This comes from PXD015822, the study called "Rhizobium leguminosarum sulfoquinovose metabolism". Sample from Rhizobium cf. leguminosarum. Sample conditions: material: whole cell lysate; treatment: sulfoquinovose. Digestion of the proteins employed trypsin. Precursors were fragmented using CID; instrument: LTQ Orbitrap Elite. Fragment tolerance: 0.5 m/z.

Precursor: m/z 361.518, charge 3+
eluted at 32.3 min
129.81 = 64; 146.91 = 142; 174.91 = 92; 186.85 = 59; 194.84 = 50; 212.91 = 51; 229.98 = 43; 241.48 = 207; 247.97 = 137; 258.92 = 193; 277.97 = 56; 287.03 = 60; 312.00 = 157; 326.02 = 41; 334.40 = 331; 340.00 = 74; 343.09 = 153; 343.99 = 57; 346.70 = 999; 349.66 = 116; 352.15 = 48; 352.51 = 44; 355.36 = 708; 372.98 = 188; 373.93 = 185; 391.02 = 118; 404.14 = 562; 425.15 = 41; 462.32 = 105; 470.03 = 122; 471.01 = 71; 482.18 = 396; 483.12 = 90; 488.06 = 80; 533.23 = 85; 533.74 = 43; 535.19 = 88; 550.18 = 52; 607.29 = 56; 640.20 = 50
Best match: QM(ox)DPLGIHR - confident
Modifications: oxidation on M2
Elemental formula: C45H75N15O14S
Calculated monoisotopic mass: 1081.5339 Da
Explained intensity: 67%
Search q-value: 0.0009
Neutral mass: 1081.532 Da
Cleavage: one end was not made by the enzyme
Order taken from the database: Q1-M2
Marked peaks:
174.91 y1
241.48 y4++
247.97 a2
258.92 b2-NH3
312.00 y2
346.70 y6++
355.36 parent-H2O+++
372.98 b3-H2O
391.02 b3
404.14 y7++
425.15 y3
470.03 b4-H2O
482.18 y4
483.12 y4 iso1
488.06 b4
640.20 b6-H2O